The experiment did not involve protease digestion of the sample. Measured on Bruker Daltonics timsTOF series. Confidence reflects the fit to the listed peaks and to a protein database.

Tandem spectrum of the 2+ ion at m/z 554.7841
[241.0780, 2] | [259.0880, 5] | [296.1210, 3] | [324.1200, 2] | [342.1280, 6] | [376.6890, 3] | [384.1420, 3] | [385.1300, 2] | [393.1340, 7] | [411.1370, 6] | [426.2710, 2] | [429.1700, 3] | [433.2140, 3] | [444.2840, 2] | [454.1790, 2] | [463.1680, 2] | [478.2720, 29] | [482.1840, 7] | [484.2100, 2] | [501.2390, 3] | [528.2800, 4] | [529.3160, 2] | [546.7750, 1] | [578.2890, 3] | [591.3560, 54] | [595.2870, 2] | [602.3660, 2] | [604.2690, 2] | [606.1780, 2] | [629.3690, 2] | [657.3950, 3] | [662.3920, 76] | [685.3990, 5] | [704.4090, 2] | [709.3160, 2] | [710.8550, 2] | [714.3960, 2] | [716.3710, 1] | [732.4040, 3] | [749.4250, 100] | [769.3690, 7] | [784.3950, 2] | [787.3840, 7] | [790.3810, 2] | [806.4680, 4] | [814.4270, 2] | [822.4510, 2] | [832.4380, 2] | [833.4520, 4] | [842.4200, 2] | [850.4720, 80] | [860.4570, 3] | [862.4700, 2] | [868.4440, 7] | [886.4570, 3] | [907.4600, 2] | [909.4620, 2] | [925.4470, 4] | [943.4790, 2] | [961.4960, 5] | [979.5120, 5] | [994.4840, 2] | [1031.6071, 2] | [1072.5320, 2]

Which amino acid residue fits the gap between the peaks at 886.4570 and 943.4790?
Taking the difference yields 57.0220, in agreement with glycine (G), residue mass 57.0215.

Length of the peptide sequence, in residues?
Peptide length = 10 residues.

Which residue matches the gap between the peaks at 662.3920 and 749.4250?
Taking the difference yields 87.0330, in agreement with serine (S), residue mass 87.0320.

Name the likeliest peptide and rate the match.
EETSAIRVGF [99%]

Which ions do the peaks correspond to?
- b2-H2O, 241.0780
- b2, 259.0880
- b3-H2O, 342.1280
- y4, 478.2720
- y5, 591.3560
- y6, 662.3920
- y7-NH3, 732.4040
- y7, 749.4250
- b7-H2O, 769.3690
- b7, 787.3840
- y8-NH3, 833.4520
- y8, 850.4720
- b8-H2O, 868.4440
- b8, 886.4570
- b9, 943.4790
- y9-H2O, 961.4960
- y9, 979.5120

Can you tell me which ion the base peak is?
m/z 749.4250 represents y7, namely the last 7 residues (SAIRVGF), charge 1+.

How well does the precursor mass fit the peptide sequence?
The theoretical m/z is 554.7853, which gives an error of -2.2 ppm.

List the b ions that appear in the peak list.
b2, b7, b8 and b9.